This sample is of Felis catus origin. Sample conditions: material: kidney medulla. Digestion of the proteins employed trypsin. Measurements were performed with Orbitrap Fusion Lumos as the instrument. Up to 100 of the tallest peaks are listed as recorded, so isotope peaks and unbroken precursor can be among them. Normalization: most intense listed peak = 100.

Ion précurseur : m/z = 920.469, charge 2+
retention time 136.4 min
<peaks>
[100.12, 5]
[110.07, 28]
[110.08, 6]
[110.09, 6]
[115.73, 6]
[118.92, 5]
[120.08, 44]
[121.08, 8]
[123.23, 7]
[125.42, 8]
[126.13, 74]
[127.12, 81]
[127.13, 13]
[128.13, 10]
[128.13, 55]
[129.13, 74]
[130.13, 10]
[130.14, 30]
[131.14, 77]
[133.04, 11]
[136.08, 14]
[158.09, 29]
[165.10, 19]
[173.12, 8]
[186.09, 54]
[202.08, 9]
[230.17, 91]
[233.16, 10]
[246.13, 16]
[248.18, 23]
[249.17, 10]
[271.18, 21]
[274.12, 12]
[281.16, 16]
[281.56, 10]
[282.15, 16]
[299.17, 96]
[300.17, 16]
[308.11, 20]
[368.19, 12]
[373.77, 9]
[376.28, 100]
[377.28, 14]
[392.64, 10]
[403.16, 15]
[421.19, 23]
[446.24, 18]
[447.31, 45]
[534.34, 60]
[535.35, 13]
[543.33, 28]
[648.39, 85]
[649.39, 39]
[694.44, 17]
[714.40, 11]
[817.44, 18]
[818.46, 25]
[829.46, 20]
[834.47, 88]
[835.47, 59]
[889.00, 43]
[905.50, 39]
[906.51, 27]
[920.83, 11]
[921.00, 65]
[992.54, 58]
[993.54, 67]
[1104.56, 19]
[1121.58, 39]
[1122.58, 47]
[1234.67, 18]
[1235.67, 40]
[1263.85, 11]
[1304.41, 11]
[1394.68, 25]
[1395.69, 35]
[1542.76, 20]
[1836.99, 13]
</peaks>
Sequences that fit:
1. NALFC(cam)LESAWNSAK(tmt)	99%
Molecular formula: C79[13C]4H127N20[15N]O24S
Theoretical neutral mass: 1838.9188 Da
Backbone bonds with an ion: 12 of 13
Source protein: Alpha-2-macroglobulin (A2M, A0ABI7YCN6)
Organism: Felis catus
Observed mass: 1838.923 Da
Ions assigned:
y1	376.28
y2	447.31
y3	534.34
y4	648.39
y5	834.47
y6	905.50
y7	992.54
y8	1121.58
y9	1234.67
y10	1394.68
b2	186.09
b3	299.17
b4	446.24
y5-NH3	817.44
b3-H2O	281.16
b3-NH3	282.15
a2	158.09
a3	271.18
NS internal	202.08
C(cam)L-CO internal	246.13
C(cam)L internal	274.12
FC(cam) internal	308.11
C(cam)LE internal	403.16
LFC(cam) internal	421.19
F immonium	120.08
C(cam) immonium	133.04
cleaved tag	230.17
reporter	126.13
reporter	127.12
reporter	127.13
reporter	128.13
reporter	128.13
reporter	129.13
reporter	130.13
reporter	130.14
reporter	131.14
F immonium isotope	121.08
b3 isotope	300.17
y1 isotope	377.28
y3 isotope	535.35
y4 isotope	649.39
y5 isotope	835.47
y6 isotope	906.51
y7 isotope	993.54
y8 isotope	1122.58
y10 isotope	1395.69